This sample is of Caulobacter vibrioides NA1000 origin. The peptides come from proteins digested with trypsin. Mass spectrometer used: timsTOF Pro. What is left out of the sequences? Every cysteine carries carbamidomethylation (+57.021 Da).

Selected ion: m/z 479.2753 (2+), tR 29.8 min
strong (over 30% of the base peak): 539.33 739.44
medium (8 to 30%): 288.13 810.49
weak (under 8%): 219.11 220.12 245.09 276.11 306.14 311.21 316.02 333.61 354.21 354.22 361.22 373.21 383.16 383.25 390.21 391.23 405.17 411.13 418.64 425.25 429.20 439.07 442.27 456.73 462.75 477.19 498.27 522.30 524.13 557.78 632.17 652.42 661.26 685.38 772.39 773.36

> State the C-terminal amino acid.
R, that is, arginine.

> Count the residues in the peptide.
The peptide has 9 residues.

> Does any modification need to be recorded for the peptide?
No modification to report.

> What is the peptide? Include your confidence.
FASIPAPVR - secure, 99%

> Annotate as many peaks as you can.
y5 at 539.33, y7 at 739.44, b3-H2O at 288.13, y8 at 810.49, b3 at 306.14, y6 at 652.42, y3-NH3 at 354.21, y4 at 442.27, y4-NH3 at 425.25, y7-H2O++ at 361.22, y5-NH3 at 522.30, b5-H2O at 498.27

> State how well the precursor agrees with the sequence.
The theoretical m/z is 479.2795, which gives an error of -8.7 ppm.

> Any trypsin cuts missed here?
None.

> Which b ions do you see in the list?
b3.

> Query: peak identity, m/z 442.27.
It is y4 at m/z 442.27: the last 4 residues (APVR), charge 1+.